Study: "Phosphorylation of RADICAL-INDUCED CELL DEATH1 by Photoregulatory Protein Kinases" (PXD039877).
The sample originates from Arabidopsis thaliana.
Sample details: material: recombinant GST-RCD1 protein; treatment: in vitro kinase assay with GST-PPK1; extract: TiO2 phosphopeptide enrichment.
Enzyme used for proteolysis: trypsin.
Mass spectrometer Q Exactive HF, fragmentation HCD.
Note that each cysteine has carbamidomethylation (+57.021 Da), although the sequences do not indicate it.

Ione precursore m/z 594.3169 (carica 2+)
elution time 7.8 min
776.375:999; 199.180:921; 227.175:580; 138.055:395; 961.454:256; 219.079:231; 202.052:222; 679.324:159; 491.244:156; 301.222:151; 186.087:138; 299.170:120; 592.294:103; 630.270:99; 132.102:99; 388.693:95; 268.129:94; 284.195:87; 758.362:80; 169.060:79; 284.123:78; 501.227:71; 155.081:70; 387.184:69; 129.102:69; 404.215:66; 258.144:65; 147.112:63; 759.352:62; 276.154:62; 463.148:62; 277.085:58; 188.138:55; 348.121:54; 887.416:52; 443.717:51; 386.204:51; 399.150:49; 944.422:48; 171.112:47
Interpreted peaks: 147.112 -> y1 +K, 276.154 -> y2 +E, 404.215 -> y3 +Q, 491.244 -> y4 +S, 592.294 -> y5 +T, 679.324 -> y6 +S, 776.375 -> y7 +P, 388.693 -> y7²⁺, 961.454 -> y9 +GQ, 227.175 -> b2 +LL, 284.195 -> b3 +G, 129.102 -> y1-H2O, 258.144 -> y2-H2O, 386.204 -> y3-H2O, 387.184 -> y3-NH3, 758.362 -> y7-H2O, 759.352 -> y7-NH3, 443.717 -> y8-H2O²⁺, 944.422 -> y9-NH3, 199.180 -> a2, 171.112 -> int(LG), 186.087 -> int(GQ), 299.170 -> int(LGQ), 501.227 -> int(PSTSQ), 630.270 -> int(PSTSQE)
Candidate: LLGQPSTSQEK
How sure: 99%
Modifications: none | Formula: C50H86N14O19 | Intensity explained: 72% | Backbone bonds with an ion: 9 of 10 | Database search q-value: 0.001 | Peptide ends: one end was not made by the enzyme | Stretches of unproven order: none